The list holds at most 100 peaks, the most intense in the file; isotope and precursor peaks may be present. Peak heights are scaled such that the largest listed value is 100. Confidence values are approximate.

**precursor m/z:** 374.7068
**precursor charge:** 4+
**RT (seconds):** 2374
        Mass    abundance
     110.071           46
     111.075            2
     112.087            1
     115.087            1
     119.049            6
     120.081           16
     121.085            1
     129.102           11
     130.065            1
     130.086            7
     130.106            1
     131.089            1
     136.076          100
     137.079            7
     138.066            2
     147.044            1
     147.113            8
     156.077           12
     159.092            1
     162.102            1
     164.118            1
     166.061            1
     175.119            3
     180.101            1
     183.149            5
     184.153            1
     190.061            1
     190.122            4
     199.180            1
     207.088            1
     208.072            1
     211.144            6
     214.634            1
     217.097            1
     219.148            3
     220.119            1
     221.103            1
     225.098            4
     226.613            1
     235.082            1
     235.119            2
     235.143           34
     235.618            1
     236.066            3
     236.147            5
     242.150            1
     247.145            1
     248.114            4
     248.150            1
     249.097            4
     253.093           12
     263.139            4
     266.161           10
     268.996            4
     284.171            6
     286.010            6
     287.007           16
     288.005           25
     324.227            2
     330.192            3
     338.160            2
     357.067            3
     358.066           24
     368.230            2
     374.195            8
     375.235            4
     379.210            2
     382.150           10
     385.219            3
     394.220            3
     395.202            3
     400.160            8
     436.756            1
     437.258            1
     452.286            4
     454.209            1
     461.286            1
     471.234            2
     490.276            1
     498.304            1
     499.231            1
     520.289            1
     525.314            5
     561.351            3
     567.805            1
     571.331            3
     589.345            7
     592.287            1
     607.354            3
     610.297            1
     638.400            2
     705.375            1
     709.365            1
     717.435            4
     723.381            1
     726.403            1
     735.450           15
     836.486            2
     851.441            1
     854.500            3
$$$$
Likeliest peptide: VYVFDHPLIQHK [99%]
Modifications: none | Monoisotopic mass: 1494.7983 Da | Precursor mass error: -0.2 ppm | Cleavages seen: 8 of 11 | From protein: Uracil phosphoribosyltransferase (upp, A0A0B6ATA7) | Observed mass: 1494.798 Da
Annotated peaks:
* 136.076 = imm Y
* 110.071 = imm H
* 235.143 = a2+
* 120.081 = imm F
* 735.450 = y6+
* 253.093 = int(DH)
* 129.102 = y1-H2O+
* 266.161 = y2-H2O+
* 400.160 = int(FDH)
* 147.113 = y1+
* 589.345 = int(PLIQH)
* 137.079 = imm Y iso1
* 130.086 = y1-NH3+
* 284.171 = y2+
* 211.144 = int(PL)
* 183.149 = int(PL-CO)
* 525.314 = y4+
* 236.147 = a2+ iso1
* 225.098 = int(DH-CO)
* 452.286 = int(PLIQ)
* 263.139 = b2+
* 219.148 = int(VF-CO)
* 394.220 = y3-H2O+
* 395.202 = y3-NH3+
* 235.119 = int(HP)
* 324.227 = int(PLI)
* 368.230 = y6++
* 379.210 = int(IQH)
* 638.400 = y5+
* 111.075 = imm H iso1
* 499.231 = int(VFDH)
* 437.258 = y7++ iso1
* 436.756 = y7++
* 130.106 = y1-H2O+ iso1
* 567.805 = y9++
* 184.153 = int(PL-CO) iso1
* 121.085 = imm F iso1
* 242.150 = int(IQ)
* 131.089 = y1-NH3+ iso1
* 461.286 = int(HPLI)
* 247.145 = int(VF)

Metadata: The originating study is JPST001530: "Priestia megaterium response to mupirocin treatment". Material from Priestia megaterium NBRC 15308 = ATCC 14581 was analysed. Recorded for this sample: strain: NBRC 15308 (ATCC 14581). Peptides were generated by digestion with trypsin. MS instrument: Q Exactive.